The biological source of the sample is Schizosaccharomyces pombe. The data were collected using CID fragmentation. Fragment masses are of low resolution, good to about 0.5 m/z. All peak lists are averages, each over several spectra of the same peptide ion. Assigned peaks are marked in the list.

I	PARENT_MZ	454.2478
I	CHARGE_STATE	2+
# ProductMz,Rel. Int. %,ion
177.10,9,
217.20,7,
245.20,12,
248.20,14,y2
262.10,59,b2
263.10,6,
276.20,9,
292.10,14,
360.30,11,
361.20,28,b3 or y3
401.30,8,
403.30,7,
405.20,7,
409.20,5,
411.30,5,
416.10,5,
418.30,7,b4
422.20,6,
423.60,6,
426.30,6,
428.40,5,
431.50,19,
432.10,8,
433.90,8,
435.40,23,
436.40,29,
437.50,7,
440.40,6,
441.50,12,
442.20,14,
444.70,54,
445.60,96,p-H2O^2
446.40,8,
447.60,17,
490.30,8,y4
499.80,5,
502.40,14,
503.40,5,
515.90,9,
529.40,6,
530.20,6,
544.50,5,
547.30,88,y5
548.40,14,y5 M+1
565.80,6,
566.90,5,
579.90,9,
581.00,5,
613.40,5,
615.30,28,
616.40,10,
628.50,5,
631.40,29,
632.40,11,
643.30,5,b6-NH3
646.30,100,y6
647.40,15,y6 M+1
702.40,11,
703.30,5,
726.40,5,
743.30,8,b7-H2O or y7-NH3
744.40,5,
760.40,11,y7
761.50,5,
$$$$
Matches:
1. FNVGEITK - very high, 99%
Mods: none
Calculated mass: 906.4811 Da
Backbone bonds with an ion: 5 of 7
Source protein: Protein hob1 (hob1, O74352)
Residues: 21-28
Order not fixed by the main ion series: E5-I6, T7-K8